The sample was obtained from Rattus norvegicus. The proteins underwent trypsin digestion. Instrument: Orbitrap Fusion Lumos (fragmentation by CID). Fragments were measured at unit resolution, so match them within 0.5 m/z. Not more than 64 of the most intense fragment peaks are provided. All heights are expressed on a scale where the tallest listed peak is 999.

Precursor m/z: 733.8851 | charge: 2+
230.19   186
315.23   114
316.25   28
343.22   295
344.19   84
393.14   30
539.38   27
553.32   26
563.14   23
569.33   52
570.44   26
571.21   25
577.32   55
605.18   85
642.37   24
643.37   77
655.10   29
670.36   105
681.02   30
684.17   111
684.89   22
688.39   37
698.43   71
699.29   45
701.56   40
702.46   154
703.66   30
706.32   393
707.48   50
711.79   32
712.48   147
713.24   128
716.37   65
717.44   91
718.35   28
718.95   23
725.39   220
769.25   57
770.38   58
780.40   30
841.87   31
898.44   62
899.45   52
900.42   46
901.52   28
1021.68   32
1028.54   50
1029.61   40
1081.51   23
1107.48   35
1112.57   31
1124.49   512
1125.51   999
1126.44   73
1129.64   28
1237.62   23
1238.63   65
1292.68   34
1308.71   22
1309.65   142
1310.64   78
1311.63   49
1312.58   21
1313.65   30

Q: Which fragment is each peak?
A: {"1124.49": "y9+", "343.22": "b1+", "315.23": "a1+", "670.36": "a4+", "698.43": "b4+", "898.44": "y7+", "569.33": "b3+", "1028.54": "b7+", "900.42": "b6+", "1029.61": "b7+ isotope", "1107.48": "y9-NH3+", "1292.68": "b9+", "1112.57": "b8-NH3+", "901.52": "b6+ isotope", "1129.64": "b8+", "570.44": "b3+ isotope"}

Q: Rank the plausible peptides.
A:
  [+229.1629]-LPEETTQTYR | near certain

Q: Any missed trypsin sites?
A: No, none.

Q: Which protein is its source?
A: Aldehyde oxidase 1 (Aox1, Q9Z0U5), residues 325 to 334.

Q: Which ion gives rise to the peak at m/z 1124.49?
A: The ion observed at m/z 1124.49 is y9+. It represents the last 9 residues (PEETTQTYR), charge 1+.